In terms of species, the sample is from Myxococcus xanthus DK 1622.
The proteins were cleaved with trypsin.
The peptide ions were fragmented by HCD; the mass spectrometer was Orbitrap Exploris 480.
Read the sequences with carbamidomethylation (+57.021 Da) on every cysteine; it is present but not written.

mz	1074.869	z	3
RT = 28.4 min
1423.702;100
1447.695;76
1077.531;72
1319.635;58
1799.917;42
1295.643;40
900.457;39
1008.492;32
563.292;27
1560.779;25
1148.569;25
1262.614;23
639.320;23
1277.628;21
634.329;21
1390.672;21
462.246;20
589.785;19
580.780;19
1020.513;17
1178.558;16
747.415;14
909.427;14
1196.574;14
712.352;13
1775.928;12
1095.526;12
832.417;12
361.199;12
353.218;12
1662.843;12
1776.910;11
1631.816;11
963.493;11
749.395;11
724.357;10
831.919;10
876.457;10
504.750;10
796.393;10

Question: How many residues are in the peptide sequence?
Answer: Peptide length = 33 residues.

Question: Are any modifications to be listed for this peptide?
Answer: None.

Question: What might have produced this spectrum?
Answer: ALLAGHDACVSTVQPAALGAGNAGGSELATTWR
Certainty: almost certain

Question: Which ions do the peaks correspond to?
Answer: 353.218 = int. PAAL, 361.199 = y2, 462.246 = y3, 504.750 = b10^2, 563.292 = y4, 589.785 = b12-H2O^2, 634.329 = y5, 639.320 = b13-H2O^2, 712.352 = b14^2, 724.357 = y15^2, 747.415 = y6, 749.395 = b8, 796.393 = b16^2, 831.919 = b17^2, 832.417 = b17^2 iso1, 876.457 = y7, 900.457 = y19^2, 909.427 = b9, 963.493 = y8, 1008.492 = b10, 1020.513 = y9, 1077.531 = y10, 1095.526 = b11, 1148.569 = y11, 1178.558 = b12-H2O, 1196.574 = b12, 1262.614 = y12, 1277.628 = b13-H2O, 1295.643 = b13, 1319.635 = y13, 1390.672 = y14, 1423.702 = b14, 1447.695 = y15, 1560.779 = y16, 1631.816 = y17, 1662.843 = b17, 1775.928 = b18, 1799.917 = y19

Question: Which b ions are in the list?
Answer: b8, b9, b10, b11, b12, b13, b14, b16, b17 and b18.

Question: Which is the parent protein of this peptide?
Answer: Oxidoreductase, short chain dehydrogenase/reductase family (MXAN_1171, Q1DD42), residues 286 to 318.

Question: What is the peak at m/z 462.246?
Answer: Ion: y3. m/z: 462.246. Corresponds to the last 3 residues (TWR), charge 1+.